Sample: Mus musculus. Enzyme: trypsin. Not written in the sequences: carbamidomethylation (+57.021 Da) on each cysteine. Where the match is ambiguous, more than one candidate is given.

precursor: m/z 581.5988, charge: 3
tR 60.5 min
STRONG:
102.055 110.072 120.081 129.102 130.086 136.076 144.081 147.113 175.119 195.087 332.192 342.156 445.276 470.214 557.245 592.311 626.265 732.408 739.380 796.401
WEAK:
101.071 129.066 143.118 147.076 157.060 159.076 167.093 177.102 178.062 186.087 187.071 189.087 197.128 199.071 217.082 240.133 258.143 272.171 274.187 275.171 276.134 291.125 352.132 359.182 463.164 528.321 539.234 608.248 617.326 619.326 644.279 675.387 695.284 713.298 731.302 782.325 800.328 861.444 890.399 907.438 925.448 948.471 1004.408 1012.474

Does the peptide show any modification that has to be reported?
Yes. On the peptide: oxidation on M12.

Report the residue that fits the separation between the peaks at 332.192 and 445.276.
The residue mass of leucine or isoleucine (L/I) is 113.084, which matches the gap of 113.084.

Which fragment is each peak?
147.113 = y1 +K, 275.171 = y2 +Q, 332.192 = y3 +G, 445.276 = y4 +L, 592.311 = y5 +M[+15.9949], 739.380 = y6 +F, 796.401 = y7 +G, 925.448 = y8 +E, 1012.474 = y9 +S, 195.087 = b2 +GH, 342.156 = b3 +F, 470.214 = b4 +Q, 557.245 = b5 +S, 644.279 = b6 +S, 1004.408 = b10, 129.102 = y1-H2O, 130.086 = y1-NH3, 258.143 = y2-NH3, 732.408 = y7-CH4SO, 861.444 = y8-CH4SO, 907.438 = y8-H2O, 948.471 = y9-CH4SO, 539.234 = b5-H2O, 626.265 = b6-H2O, 713.298 = b7-H2O, 800.328 = b8-H2O, 167.093 = a2, 159.076 = int(EG-CO), 186.087 = int(GQ), 187.071 = int(EG), 189.087 = int(SE-CO), 199.071 = int(SE-H2O), 217.082 = int(SE), 276.134 = int(FQ), 352.132 = int(GFM[+15.9949]), 101.071 = imm Q, 102.055 = imm E, 110.072 = imm H, 120.081 = imm F

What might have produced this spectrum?
GHFQSSSSEGFM[+15.9949]LGQK
Estimated confidence: confident

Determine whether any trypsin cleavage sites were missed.
No missed cleavages.